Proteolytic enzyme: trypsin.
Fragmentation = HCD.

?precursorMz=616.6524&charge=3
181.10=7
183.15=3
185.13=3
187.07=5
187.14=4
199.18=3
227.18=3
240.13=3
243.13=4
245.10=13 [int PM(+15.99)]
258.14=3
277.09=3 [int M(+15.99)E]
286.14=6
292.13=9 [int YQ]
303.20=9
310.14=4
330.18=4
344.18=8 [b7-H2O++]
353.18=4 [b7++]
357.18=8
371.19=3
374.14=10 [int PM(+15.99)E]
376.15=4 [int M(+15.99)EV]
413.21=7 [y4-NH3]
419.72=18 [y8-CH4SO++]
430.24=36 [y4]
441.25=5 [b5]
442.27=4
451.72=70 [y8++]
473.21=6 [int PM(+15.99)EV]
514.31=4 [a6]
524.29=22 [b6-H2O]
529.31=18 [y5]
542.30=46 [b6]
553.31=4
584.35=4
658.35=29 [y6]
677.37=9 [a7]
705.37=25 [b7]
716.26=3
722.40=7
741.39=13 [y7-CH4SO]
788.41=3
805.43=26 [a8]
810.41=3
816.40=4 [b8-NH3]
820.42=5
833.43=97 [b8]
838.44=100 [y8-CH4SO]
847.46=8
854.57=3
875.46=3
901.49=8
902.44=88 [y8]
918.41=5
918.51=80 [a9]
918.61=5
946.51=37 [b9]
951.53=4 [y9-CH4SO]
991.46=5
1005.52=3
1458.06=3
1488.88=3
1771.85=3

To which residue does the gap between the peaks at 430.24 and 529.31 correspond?
With a residue mass of 99.07, valine (V) matches the gap of 99.07.

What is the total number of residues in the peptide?
Length: 17 residues.

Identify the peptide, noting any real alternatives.
RVGGATYQIPM(+15.99)EVPASR, firm, 99%

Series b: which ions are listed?
b5, b6, b7, b8 and b9.

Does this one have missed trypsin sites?
1, after R1.